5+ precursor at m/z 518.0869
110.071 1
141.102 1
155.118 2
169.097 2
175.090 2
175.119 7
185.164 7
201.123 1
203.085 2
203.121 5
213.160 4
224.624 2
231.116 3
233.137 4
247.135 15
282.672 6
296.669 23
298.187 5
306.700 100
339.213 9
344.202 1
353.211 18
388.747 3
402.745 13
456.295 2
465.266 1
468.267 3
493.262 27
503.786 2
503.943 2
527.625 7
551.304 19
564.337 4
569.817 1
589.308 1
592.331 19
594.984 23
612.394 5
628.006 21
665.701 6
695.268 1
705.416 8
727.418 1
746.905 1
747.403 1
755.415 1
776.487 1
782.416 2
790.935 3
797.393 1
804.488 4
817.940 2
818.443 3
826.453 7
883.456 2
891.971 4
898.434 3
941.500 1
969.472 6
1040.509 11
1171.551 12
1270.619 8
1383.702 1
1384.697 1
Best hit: QRAHVIVMAATNRPNSIDPALRR
Match confidence: secure
Not ruled out: none
Calculated mass: 2585.4085 Da; Precursor error: -4.0 ppm; Intensity explained: 84%; Cleavages seen: 11 of 22; Protein's organism: Homo sapiens
Peaks accounted for:
y1: 175.119
y5: 612.394
y5(2+): 306.700
y6: 727.418
y10(2+): 569.817
y13(2+): 755.415
y13(3+): 503.943
y14(2+): 790.935
y14(3+): 527.625
y15(2+): 826.453
y15(3+): 551.304
y16(2+): 891.971
y16(3+): 594.984
y17(2+): 941.500
y17(3+): 628.006
y18(3+): 665.701
b4: 493.262
b4(2+): 247.135
b5: 592.331
b5(2+): 296.669
b6: 705.416
b6(2+): 353.211
b7: 804.488
b7(2+): 402.745
b8(2+): 468.267
b9(2+): 503.786
y5-NH3(2+): 298.187
y13-NH3(2+): 746.905
y14-NH3(2+): 782.416
y15-NH3(2+): 817.940
y16-NH3(2+): 883.456
b6-H2O(2+): 344.202
a4: 465.266
a5: 564.337
a7: 776.487
int. PA-CO: 141.102
int. PA: 169.097
int. MA-CO: 175.090
int. VI-CO: 185.164
int. SI: 201.123
int. MA: 203.085
int. VM-CO: 203.121
int. VI: 213.160
int. VM: 231.116
H immonium: 110.071
y13-NH3(2+) iso1: 747.403
y15-NH3(2+) iso1: 818.443

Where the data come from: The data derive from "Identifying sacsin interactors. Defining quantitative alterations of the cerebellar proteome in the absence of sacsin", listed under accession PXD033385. The study covers Homo sapiens and Mus musculus. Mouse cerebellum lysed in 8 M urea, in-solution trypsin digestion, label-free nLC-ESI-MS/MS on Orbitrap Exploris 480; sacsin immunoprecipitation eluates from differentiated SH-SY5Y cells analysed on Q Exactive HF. The sample: strain: C57BL/6; material: cerebellum; genotype: Sacs knockout; extract: whole tissue lysate (8 M urea); method: Orbitrap Exploris 480. Proteolysis was carried out with trypsin. Peptide fragmentation: HCD.